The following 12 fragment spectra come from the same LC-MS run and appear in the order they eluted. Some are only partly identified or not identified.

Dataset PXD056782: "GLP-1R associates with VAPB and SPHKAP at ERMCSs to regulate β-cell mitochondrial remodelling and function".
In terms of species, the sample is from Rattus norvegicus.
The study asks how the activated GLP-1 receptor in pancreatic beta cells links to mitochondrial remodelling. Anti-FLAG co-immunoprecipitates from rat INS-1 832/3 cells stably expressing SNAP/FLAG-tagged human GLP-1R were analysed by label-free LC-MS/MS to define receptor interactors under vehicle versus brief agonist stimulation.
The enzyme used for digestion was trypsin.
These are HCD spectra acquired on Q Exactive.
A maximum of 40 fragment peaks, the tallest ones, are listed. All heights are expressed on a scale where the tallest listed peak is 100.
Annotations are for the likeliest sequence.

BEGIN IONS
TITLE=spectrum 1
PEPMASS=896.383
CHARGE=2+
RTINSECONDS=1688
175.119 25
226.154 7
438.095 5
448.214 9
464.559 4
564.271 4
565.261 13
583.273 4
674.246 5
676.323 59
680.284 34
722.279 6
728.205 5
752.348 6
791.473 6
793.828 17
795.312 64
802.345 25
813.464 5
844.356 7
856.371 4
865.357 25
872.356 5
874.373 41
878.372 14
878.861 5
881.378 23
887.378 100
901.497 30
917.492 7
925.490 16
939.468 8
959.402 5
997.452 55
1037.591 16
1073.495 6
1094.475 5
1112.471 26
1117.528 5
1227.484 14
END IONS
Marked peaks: y1 at 175.119; internal PK at 226.154; y5 at 564.271; b5 at 565.261; b6 at 680.284; y7 at 752.348; y15-NH3²⁺ at 793.828; b7 at 795.312; y15²⁺ at 802.345; y16-NH3²⁺ at 844.356; precursor-H2O²⁺ at 887.378; y10 at 997.452; y11-H2O at 1094.475; y11 at 1112.471
Putative IDs:
* STPKEDDSSASTSQSSR + a sodium ion in place of a proton (+21.982 Da) (site open) 0.40

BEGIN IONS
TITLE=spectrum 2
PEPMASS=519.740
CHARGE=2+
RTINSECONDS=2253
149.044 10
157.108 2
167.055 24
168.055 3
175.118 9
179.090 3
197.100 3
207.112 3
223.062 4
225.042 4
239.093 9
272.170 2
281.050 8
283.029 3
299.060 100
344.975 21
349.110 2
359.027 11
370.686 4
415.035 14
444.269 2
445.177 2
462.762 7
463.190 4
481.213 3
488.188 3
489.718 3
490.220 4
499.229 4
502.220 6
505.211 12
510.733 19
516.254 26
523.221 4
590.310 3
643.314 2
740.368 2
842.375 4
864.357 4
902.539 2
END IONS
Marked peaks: none
Putative IDs: unidentified

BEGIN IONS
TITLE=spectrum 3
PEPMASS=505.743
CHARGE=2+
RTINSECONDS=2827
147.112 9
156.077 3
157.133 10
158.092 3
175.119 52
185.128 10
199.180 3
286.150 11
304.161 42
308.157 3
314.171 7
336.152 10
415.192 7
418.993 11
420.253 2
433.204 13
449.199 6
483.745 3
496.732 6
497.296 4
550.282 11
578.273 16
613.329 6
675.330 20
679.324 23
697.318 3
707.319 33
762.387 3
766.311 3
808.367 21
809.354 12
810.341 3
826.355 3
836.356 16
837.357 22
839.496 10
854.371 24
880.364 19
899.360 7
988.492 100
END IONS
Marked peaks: a2 at 157.133; y1-NH3 at 158.092; y1 at 175.119; b2 at 185.128; y2-H2O at 286.150; y2 at 304.161; a3 at 308.157; b3 at 336.152; y3-H2O at 415.192; y3 at 433.204; y7²⁺ at 449.199; precursor-H2O²⁺ at 496.732; a5 at 550.282; b5 at 578.273; y5 at 675.330; a6 at 679.324; b6 at 707.319; a7 at 808.367; y6 at 826.355; b7 at 836.356; y7-NH3 at 880.364
Putative IDs:
* IAELEEER and a sodium ion in place of a proton (+21.982 Da), position not fixed by the fragments 0.90

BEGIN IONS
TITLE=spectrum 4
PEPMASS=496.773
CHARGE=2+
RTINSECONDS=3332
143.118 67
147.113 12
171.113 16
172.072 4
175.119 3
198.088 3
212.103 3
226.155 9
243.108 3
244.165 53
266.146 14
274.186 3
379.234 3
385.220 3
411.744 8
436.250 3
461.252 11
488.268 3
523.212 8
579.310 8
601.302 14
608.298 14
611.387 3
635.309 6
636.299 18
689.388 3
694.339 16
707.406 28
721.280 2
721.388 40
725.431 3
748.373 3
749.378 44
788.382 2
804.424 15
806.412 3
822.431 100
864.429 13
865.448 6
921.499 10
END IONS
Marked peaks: a2 at 143.118; y1 at 147.113; b2 at 171.113; y2-H2O at 226.155; y2 at 244.165; y8²⁺ at 461.252; b5 at 523.212; a6 at 608.298; b6 at 636.299; a7 at 721.388; b7 at 749.378; y7-H2O at 804.424; y7 at 822.431; y8 at 921.499
Putative IDs:
* AVDSQILPK, carrying a sodium ion in place of a proton (+21.982 Da) at an undetermined site 0.90

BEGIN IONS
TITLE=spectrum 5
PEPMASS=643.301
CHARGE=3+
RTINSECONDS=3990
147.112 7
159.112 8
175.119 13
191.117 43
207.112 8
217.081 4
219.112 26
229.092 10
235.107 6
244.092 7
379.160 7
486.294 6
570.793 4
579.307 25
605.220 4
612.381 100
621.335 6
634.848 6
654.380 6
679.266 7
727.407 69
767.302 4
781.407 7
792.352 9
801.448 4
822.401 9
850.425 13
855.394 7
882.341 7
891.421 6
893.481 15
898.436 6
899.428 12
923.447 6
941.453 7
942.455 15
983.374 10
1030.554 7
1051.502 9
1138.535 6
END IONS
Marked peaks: y1 at 175.119; a2 at 191.117; internal TD at 217.081; b2 at 219.112; internal GEG at 244.092; y5 at 612.381; y6 at 727.407; y15²⁺ at 855.394; y8-H2O at 941.453
Putative IDs:
* FATDGEGYKPC[Dioxidation]DPQVIR 0.35

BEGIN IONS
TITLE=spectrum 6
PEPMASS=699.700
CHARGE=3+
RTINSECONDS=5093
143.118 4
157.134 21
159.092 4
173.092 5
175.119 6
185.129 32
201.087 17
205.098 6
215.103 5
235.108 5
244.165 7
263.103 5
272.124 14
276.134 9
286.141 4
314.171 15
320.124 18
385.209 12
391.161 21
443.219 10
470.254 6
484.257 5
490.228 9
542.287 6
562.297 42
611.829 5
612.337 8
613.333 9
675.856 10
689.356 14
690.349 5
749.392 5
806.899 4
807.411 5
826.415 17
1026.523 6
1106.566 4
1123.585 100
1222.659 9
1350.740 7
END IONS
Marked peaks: a2 at 157.134; internal AE-CO at 173.092; y1 at 175.119; b2 at 185.129; internal AE at 201.087; internal FG at 205.098; internal VD at 215.103; internal DF-CO at 235.108; internal DF at 263.103; internal AEA at 272.124; internal FGA at 276.134; internal AVD at 286.141; b3 at 314.171; internal DFG at 320.124; b4 at 385.209; internal DFGA at 391.161; y3 at 443.219; y7²⁺ at 470.254; y4 at 542.287; y9²⁺ at 562.297; y10²⁺ at 611.829; y12²⁺ at 675.856; y5 at 689.356; y13²⁺ at 749.392; y6 at 826.415; y8 at 1026.523; y9-NH3 at 1106.566; y9 at 1123.585; y10 at 1222.659
Putative IDs:
* LAEAVDFGAVPSLHFVHMR via the M+1 peak 0.99

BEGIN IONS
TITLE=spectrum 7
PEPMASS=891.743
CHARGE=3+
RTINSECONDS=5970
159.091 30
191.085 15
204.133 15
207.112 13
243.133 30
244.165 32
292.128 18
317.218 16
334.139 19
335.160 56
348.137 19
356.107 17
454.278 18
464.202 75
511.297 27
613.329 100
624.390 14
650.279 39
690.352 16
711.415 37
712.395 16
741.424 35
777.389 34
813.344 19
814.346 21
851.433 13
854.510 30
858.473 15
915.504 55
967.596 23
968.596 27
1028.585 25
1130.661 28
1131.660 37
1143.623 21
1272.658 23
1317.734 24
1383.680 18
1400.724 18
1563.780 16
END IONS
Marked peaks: a2 at 191.085; y2 at 204.133; internal SFG at 292.128; y3 at 317.218; internal FGE at 334.139; b3-H2O at 348.137; y4 at 454.278; y5 at 511.297; y6 at 624.390; y7 at 711.415; y8 at 858.473; y9 at 915.504; y10 at 1028.585; y11 at 1143.623; y12 at 1272.658; y13-NH3 at 1383.680; y13 at 1400.724; y14 at 1563.780
Putative IDs:
* MSFGEIEEDAYQEDLGFSLGHLGK via the M+1 peak 0.90

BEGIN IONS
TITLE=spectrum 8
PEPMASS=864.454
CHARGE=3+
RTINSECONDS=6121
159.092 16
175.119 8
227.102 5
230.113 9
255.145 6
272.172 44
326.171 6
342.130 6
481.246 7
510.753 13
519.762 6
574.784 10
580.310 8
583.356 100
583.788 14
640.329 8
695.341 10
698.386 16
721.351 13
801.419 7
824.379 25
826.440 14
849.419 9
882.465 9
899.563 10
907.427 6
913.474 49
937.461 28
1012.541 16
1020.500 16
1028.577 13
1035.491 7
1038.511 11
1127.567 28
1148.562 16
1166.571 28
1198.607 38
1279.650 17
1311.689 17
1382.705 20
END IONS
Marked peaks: y1 at 175.119; internal TQ at 230.113; y2-NH3 at 255.145; y2 at 272.172; b4 at 481.246; b9-H2O²⁺ at 510.753; b9²⁺ at 519.762; b10-H2O²⁺ at 574.784; b5 at 580.310; y5 at 583.356; b10²⁺ at 583.788; b11²⁺ at 640.329; b6 at 695.341; y6 at 698.386; b7 at 824.379; y7 at 826.440; y8 at 913.474; b8 at 937.461; y9 at 1012.541; b9-H2O at 1020.500; b9 at 1038.511; y10 at 1127.567; b10-H2O at 1148.562; b10 at 1166.571; y11 at 1198.607; b11 at 1279.650; y12 at 1311.689
Putative IDs:
* ITHEVDELTQIIADVSQDPTLPR via the M+1 peak 0.90

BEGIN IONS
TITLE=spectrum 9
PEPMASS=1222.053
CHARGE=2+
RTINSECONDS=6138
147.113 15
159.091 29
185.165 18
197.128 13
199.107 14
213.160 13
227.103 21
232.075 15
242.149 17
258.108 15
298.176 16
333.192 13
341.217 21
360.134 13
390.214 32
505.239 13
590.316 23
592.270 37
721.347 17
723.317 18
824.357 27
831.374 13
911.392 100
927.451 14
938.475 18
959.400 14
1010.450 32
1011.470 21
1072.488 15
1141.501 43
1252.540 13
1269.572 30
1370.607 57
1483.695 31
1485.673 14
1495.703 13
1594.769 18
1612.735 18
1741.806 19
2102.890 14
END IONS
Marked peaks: y1 at 147.113; imm(W) at 159.091; a2 at 185.165; b2 at 213.160; internal QC at 232.075; internal LQ at 242.149; internal QE at 258.108; y2 at 333.192; b3 at 341.217; internal QCQ at 360.134; y3 at 390.214; y4 at 505.239; y5 at 592.270; y6 at 723.317; y7 at 824.357; y8 at 911.392; b8 at 959.400; y9 at 1010.450; b9 at 1072.488; y10 at 1141.501; y11-NH3 at 1252.540; y11 at 1269.572; y12 at 1370.607; y13 at 1483.695; y14 at 1612.735; y15 at 1741.806
Putative IDs:
* VLQCQEEELTQMVSTMSDGWK via the M+1 peak 0.99

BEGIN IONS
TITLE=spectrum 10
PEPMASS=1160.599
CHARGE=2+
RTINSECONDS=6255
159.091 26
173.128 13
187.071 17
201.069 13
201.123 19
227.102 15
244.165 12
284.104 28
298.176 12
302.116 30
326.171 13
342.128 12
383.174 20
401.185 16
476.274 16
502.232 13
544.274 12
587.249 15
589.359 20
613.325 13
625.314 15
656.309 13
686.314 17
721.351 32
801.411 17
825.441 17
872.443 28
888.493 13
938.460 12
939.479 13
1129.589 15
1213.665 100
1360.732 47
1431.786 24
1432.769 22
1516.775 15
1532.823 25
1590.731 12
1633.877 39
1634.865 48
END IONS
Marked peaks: b2 at 187.071; internal PCT-H2O at 284.104; internal PCT at 302.116; internal EVP at 326.171; internal VPCT at 401.185; y4 at 476.274; internal PCTVT at 502.232; b6 at 587.249; y5 at 589.359; internal PLDEAV at 625.314; b7 at 686.314; y8 at 888.493; y11 at 1213.665; y12 at 1360.732; y13 at 1431.786; y14 at 1532.823; y15 at 1633.877
Putative IDs:
* GEVPCTVTTAFPLDEAVLSELK via the M+1 peak 0.90

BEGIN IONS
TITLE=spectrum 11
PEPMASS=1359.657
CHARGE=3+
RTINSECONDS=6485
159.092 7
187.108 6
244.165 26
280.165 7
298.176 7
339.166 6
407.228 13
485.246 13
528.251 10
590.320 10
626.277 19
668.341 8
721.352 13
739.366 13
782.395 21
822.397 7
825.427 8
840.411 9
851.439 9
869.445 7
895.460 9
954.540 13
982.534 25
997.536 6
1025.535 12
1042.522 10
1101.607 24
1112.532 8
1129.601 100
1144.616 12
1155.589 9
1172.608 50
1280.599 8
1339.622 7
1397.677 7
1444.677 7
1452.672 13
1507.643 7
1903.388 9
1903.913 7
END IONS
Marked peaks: a3 at 244.165; y3 at 407.228; b11²⁺ at 590.320; y7-H2O at 851.439; y7 at 869.445; y8 at 997.536; b24-H2O²⁺ at 1280.599; y24²⁺ at 1339.622; b13 at 1397.677
Putative IDs:
* TVAKVELSDHVCDVVFALFDCDGNGELSNKEFVSIM[Oxidation]K via the M+2 peak 0.55

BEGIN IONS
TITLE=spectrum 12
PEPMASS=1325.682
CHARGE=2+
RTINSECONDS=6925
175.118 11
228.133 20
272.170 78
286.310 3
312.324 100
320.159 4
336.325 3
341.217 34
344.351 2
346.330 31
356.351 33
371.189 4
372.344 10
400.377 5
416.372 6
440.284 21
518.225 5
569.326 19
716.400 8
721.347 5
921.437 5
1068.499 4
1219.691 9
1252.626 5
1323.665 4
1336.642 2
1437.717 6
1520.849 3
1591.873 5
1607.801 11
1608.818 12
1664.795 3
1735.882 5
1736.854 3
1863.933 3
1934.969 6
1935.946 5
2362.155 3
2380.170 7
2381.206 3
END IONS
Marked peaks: y1 at 175.118; b2 at 228.133; y2 at 272.170; b3 at 341.217; b4 at 440.284; b5 at 569.326; b6 at 716.400; y7 at 921.437; y8 at 1068.499; y10 at 1252.626; y11 at 1323.665; y12 at 1437.717; y14 at 1607.801; y14 13C at 1608.818; y15 at 1735.882; y16 at 1863.933; y17 at 1934.969; b21-NH3 at 2362.155
Putative IDs:
* [Carbamyl]-AIIVEFAQQGLNAALFYENKDPR 0.90